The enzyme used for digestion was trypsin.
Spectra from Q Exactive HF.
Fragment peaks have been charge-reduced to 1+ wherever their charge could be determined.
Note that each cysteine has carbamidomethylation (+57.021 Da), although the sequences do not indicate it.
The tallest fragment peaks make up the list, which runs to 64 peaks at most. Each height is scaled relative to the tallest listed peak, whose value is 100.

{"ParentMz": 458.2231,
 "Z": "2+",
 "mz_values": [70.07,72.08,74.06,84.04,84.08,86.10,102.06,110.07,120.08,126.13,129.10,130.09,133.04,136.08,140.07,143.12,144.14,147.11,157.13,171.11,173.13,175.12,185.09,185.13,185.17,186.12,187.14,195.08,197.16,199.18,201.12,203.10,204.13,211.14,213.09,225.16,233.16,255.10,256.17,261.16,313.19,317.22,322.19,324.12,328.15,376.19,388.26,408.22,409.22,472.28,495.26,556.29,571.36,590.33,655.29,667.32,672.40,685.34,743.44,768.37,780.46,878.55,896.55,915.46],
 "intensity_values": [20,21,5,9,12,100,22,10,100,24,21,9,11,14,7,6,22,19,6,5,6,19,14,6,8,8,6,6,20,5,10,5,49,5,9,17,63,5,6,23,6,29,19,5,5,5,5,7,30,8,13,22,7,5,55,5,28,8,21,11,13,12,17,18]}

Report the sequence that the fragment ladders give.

The precursor at m/z 458.2231, charge 2+, has a neutral mass of 914.432 Da.

The y-ion series, read from the C-terminus, with a start of 19.018 (water plus a proton):
y1 147.11: +128.09 = K
y2 204.13: +57.02 = G
y4 408.22: +204.09 = a gap that may be F + G (this step gives no order)
y5 495.26: +87.04 = S
y7 768.37: +273.11 = a gap that may be C(+57.02) + L/I, or S + W (this step gives no order)
Interval from the last y ion to the full peptide (MH+): 147.07 = F

Series: b; read from: N-terminus; start: a proton (1.007):
b2 261.16: +260.15 = a gap that may be F + L/I (this step gives no order)
b 655.29: +394.13 = a gap (residues unknown)
Remainder from the last b ion to MH+ minus water: 242.14 = a gap that may be E + L/I, or K + N (this step gives no order)

From b 261.16, y 768.37 and the neutral mass: 113.08 = L/I
From b 261.16, y 495.26 and the neutral mass: 160.03 = C(+57.02)
From b 655.29, y 408.22 and the neutral mass: 147.06 = F
From b 655.29, y 204.13 and the neutral mass: 57.03 = G

The peptide assignment is FLCSFGGK, for which the calculated mass is 914.432 Da. The masses do not tell L from I, so that choice is not read from the ladders.

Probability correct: 99%
Assigned peaks:
147.11: y1
204.13: y2
408.22: y4
495.26: y5
328.15: y6++
768.37: y7
261.16: b2
655.29: b5
129.10: y1-H2O
130.09: y1-NH3
186.12: y2-H2O
233.16: a2
84.08: K-NH3 immonium
86.10: L/I immonium
120.08: F immonium
133.04: C(cam) immonium